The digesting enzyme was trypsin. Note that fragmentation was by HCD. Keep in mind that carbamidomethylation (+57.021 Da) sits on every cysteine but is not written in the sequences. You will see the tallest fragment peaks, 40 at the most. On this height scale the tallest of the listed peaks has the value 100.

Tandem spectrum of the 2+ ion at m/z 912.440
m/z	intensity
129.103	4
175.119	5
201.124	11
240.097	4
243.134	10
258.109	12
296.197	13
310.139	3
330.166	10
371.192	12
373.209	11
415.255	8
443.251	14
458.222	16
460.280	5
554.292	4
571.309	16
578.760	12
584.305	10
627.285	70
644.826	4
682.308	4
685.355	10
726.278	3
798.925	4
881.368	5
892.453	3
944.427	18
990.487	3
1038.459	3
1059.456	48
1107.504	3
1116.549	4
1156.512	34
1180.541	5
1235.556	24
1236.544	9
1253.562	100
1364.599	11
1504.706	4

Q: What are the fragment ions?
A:
* 129.103 = y1-18
* 201.124 = b2
* 240.097 = EQ-18 internal
* 243.134 = LE internal
* 258.109 = EQ internal
* 296.197 = b3-18
* 310.139 = PPN[Deamidated] internal
* 330.166 = SLE internal
* 371.192 = LEQ internal
* 373.209 = y3
* 415.255 = a4
* 443.251 = b4
* 458.222 = SLEQ internal
* 571.309 = b5
* 578.760 = y11^2+
* 584.305 = y5
* 627.285 = y12^2+
* 682.308 = y13-18^2+
* 685.355 = y6
* 944.427 = y9
* 1059.456 = y10
* 1156.512 = y11
* 1235.556 = y12-18
* 1236.544 = y12-17
* 1253.562 = y12
* 1364.599 = y13-17

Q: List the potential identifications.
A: ISLEQPPN[Deamidated]GSDTPNPEK - almost certain

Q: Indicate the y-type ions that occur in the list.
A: y3, y5, y6, y9, y10, y11 and y12.

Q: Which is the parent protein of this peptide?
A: Probable ATP-dependent RNA helicase DDX20 (DDX20, Q9UHI6), residues 694 to 710.

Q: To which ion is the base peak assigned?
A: m/z 1253.562: y12, the last 12 residues (PPNGSDTPNPEK), charge 1+.